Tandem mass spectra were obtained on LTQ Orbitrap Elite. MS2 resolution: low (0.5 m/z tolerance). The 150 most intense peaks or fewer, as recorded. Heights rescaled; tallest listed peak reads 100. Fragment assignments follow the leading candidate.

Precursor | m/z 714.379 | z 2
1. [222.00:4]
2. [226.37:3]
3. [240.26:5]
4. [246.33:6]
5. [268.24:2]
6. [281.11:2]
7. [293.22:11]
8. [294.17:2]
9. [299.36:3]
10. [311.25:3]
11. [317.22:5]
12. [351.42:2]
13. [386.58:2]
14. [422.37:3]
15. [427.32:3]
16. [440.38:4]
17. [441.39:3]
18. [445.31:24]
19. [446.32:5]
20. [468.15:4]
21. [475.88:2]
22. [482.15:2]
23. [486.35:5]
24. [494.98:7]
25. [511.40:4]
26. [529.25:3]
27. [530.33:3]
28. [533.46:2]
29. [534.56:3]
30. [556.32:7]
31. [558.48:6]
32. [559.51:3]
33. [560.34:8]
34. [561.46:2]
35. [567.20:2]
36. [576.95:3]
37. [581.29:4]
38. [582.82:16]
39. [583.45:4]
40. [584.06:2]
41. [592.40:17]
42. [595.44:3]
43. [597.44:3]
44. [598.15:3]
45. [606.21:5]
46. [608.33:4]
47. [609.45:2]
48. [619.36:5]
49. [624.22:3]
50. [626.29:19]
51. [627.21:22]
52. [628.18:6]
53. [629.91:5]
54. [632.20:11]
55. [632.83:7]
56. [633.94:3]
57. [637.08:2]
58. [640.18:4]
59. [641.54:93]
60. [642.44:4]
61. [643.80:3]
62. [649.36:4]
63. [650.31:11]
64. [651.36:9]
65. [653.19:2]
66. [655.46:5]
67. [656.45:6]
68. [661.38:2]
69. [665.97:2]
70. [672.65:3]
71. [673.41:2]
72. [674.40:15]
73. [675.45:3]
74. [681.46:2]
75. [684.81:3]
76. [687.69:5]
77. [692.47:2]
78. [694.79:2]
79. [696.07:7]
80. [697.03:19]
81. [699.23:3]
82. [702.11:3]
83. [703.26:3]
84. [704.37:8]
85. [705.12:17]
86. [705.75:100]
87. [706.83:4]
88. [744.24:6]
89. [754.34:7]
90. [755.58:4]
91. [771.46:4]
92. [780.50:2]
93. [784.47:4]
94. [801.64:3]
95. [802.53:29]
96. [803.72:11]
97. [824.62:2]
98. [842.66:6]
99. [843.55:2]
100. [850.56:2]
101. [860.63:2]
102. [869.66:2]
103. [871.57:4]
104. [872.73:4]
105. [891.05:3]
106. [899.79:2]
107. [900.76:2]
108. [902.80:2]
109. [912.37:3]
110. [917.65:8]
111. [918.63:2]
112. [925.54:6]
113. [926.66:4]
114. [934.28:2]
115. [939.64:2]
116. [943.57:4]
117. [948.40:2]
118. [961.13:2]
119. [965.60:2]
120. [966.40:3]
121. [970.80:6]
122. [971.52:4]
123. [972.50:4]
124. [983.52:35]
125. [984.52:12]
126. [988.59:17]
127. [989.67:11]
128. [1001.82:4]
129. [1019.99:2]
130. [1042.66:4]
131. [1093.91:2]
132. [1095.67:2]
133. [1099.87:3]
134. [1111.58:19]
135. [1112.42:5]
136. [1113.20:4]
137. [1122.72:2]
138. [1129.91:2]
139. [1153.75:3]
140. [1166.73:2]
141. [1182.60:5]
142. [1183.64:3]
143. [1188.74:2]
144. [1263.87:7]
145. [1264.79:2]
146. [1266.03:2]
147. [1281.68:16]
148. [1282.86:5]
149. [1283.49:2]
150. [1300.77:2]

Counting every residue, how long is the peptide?
13 residues in total.

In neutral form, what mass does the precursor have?
First m/z − 1.00728, then × 2: 1426.743 Da.

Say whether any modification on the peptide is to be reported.
Yes (ammonia loss on the N-terminus).

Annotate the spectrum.
ion	m/z
y3 +AVK	317.22
y4 +K	445.31
y5 +D	560.34
y6 +N	674.40
y7 +K	802.53
y8 +D	917.65
y9 +A	988.59
b2 +[Ammonia-loss]-QK	240.26
b3 +A	311.25
b6 +EAD	626.29
b7 +K	754.34
b9 +ND	983.52
b10 +K	1111.58
b11 +A	1182.60
b12 +V	1281.68
b12^2	641.54
y4-H2O	427.32
y6-H2O	656.45
y7-H2O	784.47
y9-NH3	971.52
b3-H2O	293.22
b6-H2O	608.33
parent-H2O^2	705.75
y4 isotope	446.32
y5 isotope	561.46
b6-H2O isotope	609.45
y6 isotope	675.45
y7 isotope	803.72
y8 isotope	918.63
b9 isotope	984.52
y9 isotope	989.67
b10 isotope	1112.42
b11 isotope	1183.64
b12 isotope	1282.86

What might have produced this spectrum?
{"[Ammonia-loss]-QKAEADKNDKAVK": 0.99}

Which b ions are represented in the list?
b2, b3, b6, b7, b9, b10, b11 and b12.

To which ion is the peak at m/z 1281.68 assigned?
m/z 1281.68 represents b12, namely the first 12 residues (QKAEADKNDKAV), charge 1+.